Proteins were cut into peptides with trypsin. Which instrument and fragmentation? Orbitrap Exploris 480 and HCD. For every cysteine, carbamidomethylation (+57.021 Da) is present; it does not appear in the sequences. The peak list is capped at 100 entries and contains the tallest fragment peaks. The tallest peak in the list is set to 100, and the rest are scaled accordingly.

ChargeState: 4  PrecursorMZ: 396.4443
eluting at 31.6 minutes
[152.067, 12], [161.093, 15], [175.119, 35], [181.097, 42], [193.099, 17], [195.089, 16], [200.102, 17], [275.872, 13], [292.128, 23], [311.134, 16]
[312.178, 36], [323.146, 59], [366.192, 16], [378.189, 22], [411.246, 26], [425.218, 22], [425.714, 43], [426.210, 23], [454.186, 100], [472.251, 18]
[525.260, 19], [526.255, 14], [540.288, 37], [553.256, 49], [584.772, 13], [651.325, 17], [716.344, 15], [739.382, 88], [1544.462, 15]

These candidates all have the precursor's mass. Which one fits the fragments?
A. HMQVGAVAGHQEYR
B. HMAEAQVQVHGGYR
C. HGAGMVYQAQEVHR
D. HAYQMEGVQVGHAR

Option C, HGAGMVYQAQEVHR. Matched b and y ions by option: 3 for A, 1 for B, 9 for C and 1 for D.

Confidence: 0.99
What each peak is: b_5 454.186, y_6 739.382, b_4 323.146, b_6 553.256, y_7-NH3^2 425.714, y_4 540.288, y_2 312.178, y_1 175.119, y_3 411.246, YQ internal 292.128, y_7-H2O^2 425.218, a_6 525.260, y_5-NH3 651.325, QA internal 200.102, b_2 195.089